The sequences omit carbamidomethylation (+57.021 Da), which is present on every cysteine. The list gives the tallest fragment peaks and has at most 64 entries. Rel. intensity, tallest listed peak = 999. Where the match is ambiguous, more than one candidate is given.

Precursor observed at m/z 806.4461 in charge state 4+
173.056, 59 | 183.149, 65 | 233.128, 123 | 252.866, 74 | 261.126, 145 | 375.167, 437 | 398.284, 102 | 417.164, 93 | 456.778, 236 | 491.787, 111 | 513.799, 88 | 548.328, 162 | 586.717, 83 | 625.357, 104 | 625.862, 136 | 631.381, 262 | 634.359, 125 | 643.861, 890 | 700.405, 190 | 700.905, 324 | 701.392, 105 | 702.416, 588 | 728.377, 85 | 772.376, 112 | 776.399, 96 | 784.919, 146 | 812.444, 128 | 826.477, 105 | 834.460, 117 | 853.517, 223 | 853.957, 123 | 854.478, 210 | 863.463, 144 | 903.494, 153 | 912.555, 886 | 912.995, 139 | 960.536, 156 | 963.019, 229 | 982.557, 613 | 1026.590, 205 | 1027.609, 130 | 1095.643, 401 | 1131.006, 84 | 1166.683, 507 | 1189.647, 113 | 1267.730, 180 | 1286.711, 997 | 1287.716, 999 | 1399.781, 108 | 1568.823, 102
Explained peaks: 1287.72 [b24-H2O 2+], 1286.71 [y13], 643.86 [y13 2+], 912.56 [y10], 982.56 [b8], 702.42 [y8], 1166.68 [b10], 375.17 [internal PYN], 1095.64 [b9], 700.91 [y14 2+ M+1], 631.38 [y7], 456.78 [y10 2+], 853.52 [b7], 1026.59 [y11], 700.41 [y14 2+], 1267.73 [b11], 548.33 [b9 2+], 960.54 [b18-NH3 2+], 903.49 [b17-H2O 2+], 784.92 [b14 2+], 261.13 [internal PY], 625.86 [b11-NH3 2+], 634.36 [b11 2+], 853.96 [b16-H2O 2+], 233.13 [internal PY-CO], 834.46 [b15 2+], 1189.65 [y12], 491.79 [b8 2+], 1399.78 [y14], 625.36 [b11-H2O 2+], 1568.82 [b14], 776.40 [b14-NH3 2+], 417.16 [internal ATED], 513.80 [y11 2+], 173.06 [internal DG]
Best candidate: IIERDLLELATEDGVGVIPYNPIAGGLLSGK (prob. 0.90)
Modifications: none
Chemical formula: C145H240N36O46
Calculated monoisotopic mass: 3221.7547 Da
Precursor error: +0.2 ppm
Share of listed intensity explained: 85%
Cleavages seen: 14 of 30
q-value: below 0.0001
Source protein: L-glyceraldehyde 3-phosphate reductase (gpr3, A0A0D8FSN1)
Position in protein: 193-223
Precursor neutral mass: 3221.755 Da
Order taken from the database: I1-L7, E12-G14, G16-V17, P22-I23, G25-K31

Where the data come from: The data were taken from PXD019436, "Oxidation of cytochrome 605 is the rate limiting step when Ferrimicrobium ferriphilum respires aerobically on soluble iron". Organism: Ferrimicrobium acidiphilum DSM 19497. Experimental condition: strain: DSM 19497; material: cells. Enzymatic digestion was performed using trypsin. Peptides were fragmented with HCD and the spectra were recorded on Orbitrap Fusion.